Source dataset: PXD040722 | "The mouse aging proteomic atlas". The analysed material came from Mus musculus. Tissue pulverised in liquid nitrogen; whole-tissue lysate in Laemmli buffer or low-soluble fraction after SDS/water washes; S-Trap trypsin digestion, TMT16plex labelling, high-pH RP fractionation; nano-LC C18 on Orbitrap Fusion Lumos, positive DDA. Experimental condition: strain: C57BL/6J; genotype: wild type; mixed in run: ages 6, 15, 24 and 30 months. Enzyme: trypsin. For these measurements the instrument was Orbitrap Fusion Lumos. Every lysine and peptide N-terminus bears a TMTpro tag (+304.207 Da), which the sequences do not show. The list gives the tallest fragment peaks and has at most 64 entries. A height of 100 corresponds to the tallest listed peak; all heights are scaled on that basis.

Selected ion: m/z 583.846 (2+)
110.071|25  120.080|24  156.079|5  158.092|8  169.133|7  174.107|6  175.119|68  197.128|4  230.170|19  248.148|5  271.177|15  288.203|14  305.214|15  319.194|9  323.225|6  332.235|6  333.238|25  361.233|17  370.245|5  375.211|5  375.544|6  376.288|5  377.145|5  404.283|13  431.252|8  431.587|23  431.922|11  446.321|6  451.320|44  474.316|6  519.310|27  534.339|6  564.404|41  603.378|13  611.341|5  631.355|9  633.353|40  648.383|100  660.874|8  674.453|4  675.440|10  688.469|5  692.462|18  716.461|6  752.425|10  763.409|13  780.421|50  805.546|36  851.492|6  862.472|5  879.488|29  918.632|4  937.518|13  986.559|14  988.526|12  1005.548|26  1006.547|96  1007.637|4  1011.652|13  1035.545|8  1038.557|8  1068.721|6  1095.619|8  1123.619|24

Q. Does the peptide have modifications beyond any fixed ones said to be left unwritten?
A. No, none.

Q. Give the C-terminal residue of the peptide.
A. That is arginine (R).

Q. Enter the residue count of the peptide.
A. Residue count: 7.

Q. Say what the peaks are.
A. y1 at 175.12 | y2 at 288.20 | y4 at 534.34 | y5 at 648.38 | y6 at 763.41 | b1 at 404.28 | b2 at 519.31 | b3 at 633.35 | b4 at 780.42 | b5 at 879.49 | y1-NH3 at 158.09 | y2-NH3 at 271.18 | y3-NH3 at 370.25 | y5-NH3 at 631.36 | a1 at 376.29 | a4 at 752.43 | a5 at 851.49 | DNF internal at 377.15 | immonium F at 120.08 | cleaved tag at 305.21

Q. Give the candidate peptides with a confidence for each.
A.
- VDNFVLR [99%]

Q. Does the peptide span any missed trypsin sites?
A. Missed cleavages: none.

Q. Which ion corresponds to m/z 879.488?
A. For m/z 879.488, the assignment is b5: the first 5 residues (VDNFV), charge 1+.

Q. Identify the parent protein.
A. SID1 transmembrane family member 2 (Sidt2, Q8CIF6), residues 151 to 157.

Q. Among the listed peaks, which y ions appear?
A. y1, y2, y4, y5 and y6.